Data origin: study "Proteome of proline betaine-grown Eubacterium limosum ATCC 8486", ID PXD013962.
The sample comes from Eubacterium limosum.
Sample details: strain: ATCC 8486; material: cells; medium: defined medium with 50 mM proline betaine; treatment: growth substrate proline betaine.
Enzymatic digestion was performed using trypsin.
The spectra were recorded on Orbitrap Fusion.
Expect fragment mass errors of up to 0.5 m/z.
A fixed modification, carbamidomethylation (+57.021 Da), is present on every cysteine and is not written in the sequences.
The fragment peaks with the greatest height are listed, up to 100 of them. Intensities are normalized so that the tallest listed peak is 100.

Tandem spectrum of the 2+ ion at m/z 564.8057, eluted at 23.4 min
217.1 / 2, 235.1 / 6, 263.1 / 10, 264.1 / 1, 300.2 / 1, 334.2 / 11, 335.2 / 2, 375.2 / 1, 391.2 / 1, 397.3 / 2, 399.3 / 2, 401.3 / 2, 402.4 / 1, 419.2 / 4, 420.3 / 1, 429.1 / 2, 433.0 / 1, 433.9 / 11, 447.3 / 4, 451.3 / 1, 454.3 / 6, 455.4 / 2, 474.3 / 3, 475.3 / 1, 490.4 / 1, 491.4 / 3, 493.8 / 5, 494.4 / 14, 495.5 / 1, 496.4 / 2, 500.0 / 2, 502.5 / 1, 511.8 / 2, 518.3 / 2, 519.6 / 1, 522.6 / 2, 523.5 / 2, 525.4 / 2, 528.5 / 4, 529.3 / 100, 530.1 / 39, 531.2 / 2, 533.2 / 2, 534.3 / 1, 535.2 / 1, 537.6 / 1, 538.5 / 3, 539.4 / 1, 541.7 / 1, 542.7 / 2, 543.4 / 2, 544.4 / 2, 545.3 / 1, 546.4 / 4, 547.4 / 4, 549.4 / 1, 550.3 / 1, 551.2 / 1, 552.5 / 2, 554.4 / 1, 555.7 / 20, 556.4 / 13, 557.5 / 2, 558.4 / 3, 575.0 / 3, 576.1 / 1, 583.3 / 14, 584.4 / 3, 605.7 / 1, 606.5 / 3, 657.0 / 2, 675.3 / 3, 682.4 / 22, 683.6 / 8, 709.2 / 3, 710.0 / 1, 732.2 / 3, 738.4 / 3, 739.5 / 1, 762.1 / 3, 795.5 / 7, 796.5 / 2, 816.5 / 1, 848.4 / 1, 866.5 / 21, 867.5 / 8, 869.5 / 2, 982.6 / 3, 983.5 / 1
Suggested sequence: FDALVEGHIK
Probability correct: 99%
Modifications: none | Molecular formula: C52H81N13O15 | Mass error: -0.6 ppm | Residues the ladder does not order: G7-H8
Ion assignments: 454.3 = y4+; 583.3 = y5+; 682.4 = y6+; 795.5 = y7+; 866.5 = y8+; 433.9 = y8++; 491.4 = y9++; 263.1 = b2+; 334.2 = b3+; 447.3 = b4+; 546.4 = b5+; 675.3 = b6+; 869.5 = b8+; 982.6 = b9+; 529.3 = b5-NH3+; 235.1 = a2+; 419.2 = a4+; 555.7 = precursor-H2O++; 455.4 = y4+ isotope; 584.4 = y5+ isotope; 683.6 = y6+ isotope; 796.5 = y7+ isotope; 867.5 = y8+ isotope; 983.5 = b9+ isotope